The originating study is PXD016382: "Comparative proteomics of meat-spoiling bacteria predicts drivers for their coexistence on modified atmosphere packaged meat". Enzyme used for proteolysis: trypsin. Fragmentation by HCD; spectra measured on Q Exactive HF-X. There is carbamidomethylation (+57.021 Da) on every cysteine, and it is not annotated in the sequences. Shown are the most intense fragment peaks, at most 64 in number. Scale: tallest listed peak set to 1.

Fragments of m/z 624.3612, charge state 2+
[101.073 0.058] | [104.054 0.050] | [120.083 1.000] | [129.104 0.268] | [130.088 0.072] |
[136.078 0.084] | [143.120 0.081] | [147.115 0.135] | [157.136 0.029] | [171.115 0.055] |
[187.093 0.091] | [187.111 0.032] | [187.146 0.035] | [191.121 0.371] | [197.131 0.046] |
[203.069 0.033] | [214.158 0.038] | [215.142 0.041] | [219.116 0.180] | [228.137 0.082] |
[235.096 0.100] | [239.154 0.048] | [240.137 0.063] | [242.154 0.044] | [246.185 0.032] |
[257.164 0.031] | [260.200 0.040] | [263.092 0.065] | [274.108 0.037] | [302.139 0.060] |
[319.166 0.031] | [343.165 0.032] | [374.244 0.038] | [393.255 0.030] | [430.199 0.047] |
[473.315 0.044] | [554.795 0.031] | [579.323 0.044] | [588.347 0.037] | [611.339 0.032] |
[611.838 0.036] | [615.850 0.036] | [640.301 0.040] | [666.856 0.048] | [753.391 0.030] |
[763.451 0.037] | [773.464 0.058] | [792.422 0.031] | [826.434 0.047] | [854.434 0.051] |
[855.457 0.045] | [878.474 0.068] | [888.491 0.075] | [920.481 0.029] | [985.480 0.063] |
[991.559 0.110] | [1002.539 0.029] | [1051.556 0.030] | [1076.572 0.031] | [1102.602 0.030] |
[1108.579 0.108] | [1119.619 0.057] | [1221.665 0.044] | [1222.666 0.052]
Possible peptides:
1) KQIDALGEFVK [99%]
Formula: C57H94N14O17
Calculated mass: 1246.6921 Da
Matched intensity: 45%
Backbone bonds with an ion: 8 of 10
Organism: Brochothrix thermosphacta
Residues the ladder does not order: A5-L6, G7-E8
Labelled peaks: 101.073 (immonium Q), 120.083 (immonium F), 129.104 (y1-H2O), 130.088 (y1-NH3), 147.115 (y1), 239.154 (b2-H2O), 240.137 (b2-NH3), 242.154 (ALG internal), 246.185 (y2), 257.164 (b2), 393.255 (y3), 579.323 (y5), 615.850 (prec-NH3++), 763.451 (y7), 878.474 (y8), 991.559 (y9), 1002.539 (b9), 1102.602 (y10-NH3), 1119.619 (y10)